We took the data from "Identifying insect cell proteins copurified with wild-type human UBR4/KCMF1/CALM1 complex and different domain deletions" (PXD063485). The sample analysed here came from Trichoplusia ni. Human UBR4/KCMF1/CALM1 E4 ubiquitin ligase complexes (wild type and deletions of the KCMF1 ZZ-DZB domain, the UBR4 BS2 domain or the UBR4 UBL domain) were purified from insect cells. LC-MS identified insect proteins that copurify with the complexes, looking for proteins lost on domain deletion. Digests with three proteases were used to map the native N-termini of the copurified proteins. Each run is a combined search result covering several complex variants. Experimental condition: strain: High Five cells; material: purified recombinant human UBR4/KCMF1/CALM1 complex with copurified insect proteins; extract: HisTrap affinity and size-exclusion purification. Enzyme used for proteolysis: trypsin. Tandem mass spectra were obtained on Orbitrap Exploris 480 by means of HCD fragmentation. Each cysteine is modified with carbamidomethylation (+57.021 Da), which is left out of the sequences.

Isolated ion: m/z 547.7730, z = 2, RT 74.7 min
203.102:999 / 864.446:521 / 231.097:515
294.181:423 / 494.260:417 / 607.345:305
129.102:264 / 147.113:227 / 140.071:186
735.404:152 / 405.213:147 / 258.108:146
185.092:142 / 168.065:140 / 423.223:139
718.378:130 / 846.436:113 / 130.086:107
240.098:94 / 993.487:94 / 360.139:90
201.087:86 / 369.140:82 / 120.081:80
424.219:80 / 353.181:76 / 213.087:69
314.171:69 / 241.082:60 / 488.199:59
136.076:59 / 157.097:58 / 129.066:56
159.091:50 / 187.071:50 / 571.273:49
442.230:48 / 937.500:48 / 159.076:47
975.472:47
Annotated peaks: 147.113 is y1 +K, 294.181 is y2 +F, 423.223 is y3 +E, 494.260 is y4 +A, 607.345 is y5 +I, 735.404 is y6 +Q, 864.446 is y7 +E, 993.487 is y8 +E, 231.097 is b2 +TE, 360.139 is b3 +E, 488.199 is b4 +Q, 129.102 is y1-H2O, 130.086 is y1-NH3, 405.213 is y3-H2O, 718.378 is y6-NH3, 846.436 is y7-H2O, 975.472 is y8-H2O, 213.087 is b2-H2O, 203.102 is a2, 201.087 is int. AE, 240.098 is int. EQ-H2O, 258.108 is int. EQ, 314.171 is int. IAE, 442.230 is int. EQIA, 120.081 is immonium F
Assignment: TEEQIAEFK (confidence 0.99)
Modified residues: none
Molecular formula: C48H75N11O18
Calculated mass: 1093.5292 Da
Precursor mass error: +2.1 ppm
Intensity explained: 82%
Bond coverage: 8 of 8
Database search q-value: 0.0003
Species: Trichoplusia ni
Measured neutral mass: 1093.531 Da
Peptide ends: one end was not made by the enzyme